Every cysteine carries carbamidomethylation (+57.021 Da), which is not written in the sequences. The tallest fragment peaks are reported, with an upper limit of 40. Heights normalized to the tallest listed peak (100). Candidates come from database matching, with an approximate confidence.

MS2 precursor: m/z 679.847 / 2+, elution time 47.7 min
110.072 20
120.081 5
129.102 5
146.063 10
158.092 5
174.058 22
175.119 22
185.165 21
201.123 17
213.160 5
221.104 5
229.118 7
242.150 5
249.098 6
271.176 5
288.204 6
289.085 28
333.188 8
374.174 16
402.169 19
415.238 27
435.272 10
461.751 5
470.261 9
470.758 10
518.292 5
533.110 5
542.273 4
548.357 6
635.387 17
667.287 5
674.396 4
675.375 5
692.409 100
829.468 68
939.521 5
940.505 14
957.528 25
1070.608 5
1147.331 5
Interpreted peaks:
m/z 175.119: y1+ +R
m/z 288.204: y2+ +L
m/z 435.272: y3+ +F
m/z 548.357: y4+ +L
m/z 635.387: y5+ +S
m/z 692.409: y6+ +G
m/z 829.468: y7+ +H
m/z 415.238: y7++
m/z 957.528: y8+ +Q
m/z 1070.608: y9+ +L
m/z 174.058: b1+ +(ac)-M
m/z 289.085: b2+ +D
m/z 402.169: b3+ +L
m/z 667.287: b5+ +QH
m/z 158.092: y1-NH3+
m/z 271.176: y2-NH3+
m/z 674.396: y6-H2O+
m/z 939.521: y8-H2O+
m/z 940.505: y8-NH3+
m/z 470.261: y8-H2O++
m/z 470.758: y8-NH3++
m/z 146.063: a1+
m/z 374.174: a3+
m/z 201.123: int SL
m/z 229.118: int DL
m/z 242.150: int LQ
m/z 110.072: imm(H)
m/z 120.081: imm(F)
Call: (ac)-MDLQHGSLFLR (prob. 99%)
PTMs: acetylation on the N-terminus
Share of listed intensity explained: 86%
Taxon: Homo sapiens
Measured neutral mass: 1357.679 Da
Stretches of unproven order: none

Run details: The specimen is from Homo sapiens. The peptide ions were fragmented by HCD.